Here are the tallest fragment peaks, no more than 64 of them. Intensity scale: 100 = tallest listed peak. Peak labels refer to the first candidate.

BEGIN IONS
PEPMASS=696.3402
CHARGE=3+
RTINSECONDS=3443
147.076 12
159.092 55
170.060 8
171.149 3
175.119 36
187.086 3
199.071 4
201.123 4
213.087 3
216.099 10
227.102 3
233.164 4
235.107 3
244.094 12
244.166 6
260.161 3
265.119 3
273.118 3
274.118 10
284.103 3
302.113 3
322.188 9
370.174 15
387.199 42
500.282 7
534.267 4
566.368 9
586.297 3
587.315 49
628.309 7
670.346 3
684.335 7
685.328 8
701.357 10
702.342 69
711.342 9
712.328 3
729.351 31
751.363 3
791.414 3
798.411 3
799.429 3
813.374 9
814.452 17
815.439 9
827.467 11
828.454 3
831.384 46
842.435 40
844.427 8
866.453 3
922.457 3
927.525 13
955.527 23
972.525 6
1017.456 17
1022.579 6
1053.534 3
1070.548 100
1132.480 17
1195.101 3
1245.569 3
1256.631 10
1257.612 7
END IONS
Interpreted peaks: 175.12 [y1] | 387.20 [y3] | 500.28 [y4] | 587.32 [y5] | 702.34 [y6] | 831.38 [y7] | 1017.46 [y8] | 1132.48 [y9] | 1245.57 [y10] | 922.46 [y15^2+] | 244.09 [b2] | 628.31 [b5] | 729.35 [b6] | 842.44 [b7] | 955.53 [b8] | 1070.55 [b9] | 1256.63 [b10] | 273.12 [y2-NH3] | 370.17 [y3-NH3] | 684.34 [y6-H2O] | 813.37 [y7-H2O] | 711.34 [b6-H2O] | 712.33 [b6-NH3] | 1053.53 [b9-NH3] | 216.10 [a2] | 701.36 [a6] | 927.53 [a8] | 201.12 [int(SL)] | 213.09 [int(PD)] | 274.12 [int(DW-CO)] | 302.11 [int(DW)] | 159.09 [W immonium]
Sequence: [Carbamidomethyl]-GELRDTILDWEDSLPDR
Estimated confidence: 65%
Runners-up: GE[Carbamidomethyl]LRDTILDWEDSLPDR (10%)
Positional isomers that this scan does not fully resolve.

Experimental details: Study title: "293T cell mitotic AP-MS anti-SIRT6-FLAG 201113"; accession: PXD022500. The sample was prepared from Homo sapiens. Recorded for this sample: strain: HEK293T; material: cells; treatment: paclitaxel (mitotic arrest); time: mitosis; medium: DMEM with 10% fetal bovine serum; extract: anti-FLAG immunoprecipitation, in-gel digest. The peptides come from proteins digested with trypsin. The instrument in this experiment was Q Exactive HF; ions were fragmented by HCD.